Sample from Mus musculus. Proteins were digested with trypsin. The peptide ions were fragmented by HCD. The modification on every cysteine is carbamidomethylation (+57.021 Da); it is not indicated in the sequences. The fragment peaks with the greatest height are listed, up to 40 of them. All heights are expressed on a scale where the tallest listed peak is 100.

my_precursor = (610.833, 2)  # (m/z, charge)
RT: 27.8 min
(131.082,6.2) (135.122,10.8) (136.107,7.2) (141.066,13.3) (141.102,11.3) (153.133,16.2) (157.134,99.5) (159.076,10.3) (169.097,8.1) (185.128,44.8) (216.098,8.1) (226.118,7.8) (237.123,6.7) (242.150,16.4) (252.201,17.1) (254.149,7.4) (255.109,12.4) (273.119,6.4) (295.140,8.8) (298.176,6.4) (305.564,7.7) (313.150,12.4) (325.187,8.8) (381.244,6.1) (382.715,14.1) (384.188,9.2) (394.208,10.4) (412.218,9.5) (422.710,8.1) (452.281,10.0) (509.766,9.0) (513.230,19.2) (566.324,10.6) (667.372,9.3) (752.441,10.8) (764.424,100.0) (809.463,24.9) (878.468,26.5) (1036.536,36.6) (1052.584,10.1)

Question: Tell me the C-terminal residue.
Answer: Lysine, K.

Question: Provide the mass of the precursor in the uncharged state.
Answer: The m/z less the proton mass (1.00728), all multiplied by 2, is 1219.651 Da.

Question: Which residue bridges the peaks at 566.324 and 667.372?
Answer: A gap of 101.048 fits threonine (T), residue mass 101.048.

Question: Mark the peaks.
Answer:
- GT-CO internal, 131.082
- y1-H2O, 135.122
- y1-NH3, 136.107
- GT-H2O internal, 141.066
- y1, 153.133
- a2, 157.134
- GT internal, 159.076
- b2, 185.128
- TN internal, 216.098
- b3, 242.150
- y2, 252.201
- GTN-H2O internal, 255.109
- GTN internal, 273.119
- TNP-H2O internal, 295.140
- TNP internal, 313.150
- b4-H2O, 325.187
- y3, 381.244
- y7(2+), 382.715
- PTNA internal, 384.188
- y4, 452.281
- y10-H2O(2+), 509.766
- PTNAE internal, 513.230
- y5, 566.324
- y6, 667.372
- y7, 764.424
- y8, 878.468
- y10, 1036.536

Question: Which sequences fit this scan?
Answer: ALGTNPTNAEVK[Label:13C(6)], 99%

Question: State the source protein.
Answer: Myosin light chain 1/3, skeletal muscle isoform (Myl1, P05977), residues 75 to 86.

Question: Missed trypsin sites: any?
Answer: Zero missed sites.

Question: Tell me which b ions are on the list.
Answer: b2 and b3.

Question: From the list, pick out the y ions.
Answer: y1, y2, y3, y4, y5, y6, y7, y8 and y10.